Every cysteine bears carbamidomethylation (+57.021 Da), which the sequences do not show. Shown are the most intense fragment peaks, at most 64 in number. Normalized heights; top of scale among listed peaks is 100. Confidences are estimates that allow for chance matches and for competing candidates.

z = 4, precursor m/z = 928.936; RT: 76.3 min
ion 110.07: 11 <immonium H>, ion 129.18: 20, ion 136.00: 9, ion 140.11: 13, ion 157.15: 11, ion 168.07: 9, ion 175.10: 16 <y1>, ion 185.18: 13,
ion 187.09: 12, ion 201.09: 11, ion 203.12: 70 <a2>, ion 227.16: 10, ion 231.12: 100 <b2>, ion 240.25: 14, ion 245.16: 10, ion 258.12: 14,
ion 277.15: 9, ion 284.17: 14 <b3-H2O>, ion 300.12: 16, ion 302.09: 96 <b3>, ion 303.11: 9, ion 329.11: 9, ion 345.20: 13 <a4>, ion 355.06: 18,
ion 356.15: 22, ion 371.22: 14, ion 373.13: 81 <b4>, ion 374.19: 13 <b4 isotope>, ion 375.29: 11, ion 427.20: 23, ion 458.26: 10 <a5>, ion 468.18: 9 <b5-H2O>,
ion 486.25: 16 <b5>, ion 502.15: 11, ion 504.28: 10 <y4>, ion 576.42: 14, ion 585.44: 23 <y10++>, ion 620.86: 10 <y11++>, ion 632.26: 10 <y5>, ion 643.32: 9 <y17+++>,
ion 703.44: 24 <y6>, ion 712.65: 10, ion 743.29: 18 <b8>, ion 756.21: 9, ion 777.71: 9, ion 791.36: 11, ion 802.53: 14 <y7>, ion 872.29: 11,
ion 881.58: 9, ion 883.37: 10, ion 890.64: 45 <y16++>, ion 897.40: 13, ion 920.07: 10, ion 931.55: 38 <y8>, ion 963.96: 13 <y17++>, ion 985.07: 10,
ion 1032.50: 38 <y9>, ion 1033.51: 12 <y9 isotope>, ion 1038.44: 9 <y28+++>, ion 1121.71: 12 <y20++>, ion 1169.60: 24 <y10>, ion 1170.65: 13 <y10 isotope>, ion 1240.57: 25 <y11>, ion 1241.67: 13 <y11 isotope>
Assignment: TEAAIDAADEKIENGEEM(ox)PEEAIAHTEVAQESIR
Assignment confidence: very high
Could also be: none
Formula: C153H246N42O63S
Matched intensity: 67%
Bonds covered: 18 of 33
Measured neutral mass: 3711.715 Da
Residues the ladder does not order: T1-E2, D9-N14, G15-E17, P19-I23, E31-I33

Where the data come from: Sample: Salmonella phage SPN3US. Recorded for this sample: material: cells; medium: M9CA medium with glucose. The digesting enzyme was trypsin. Which instrument? Orbitrap Fusion Lumos. Low-resolution MS/MS; allow 0.5 m/z on fragment masses.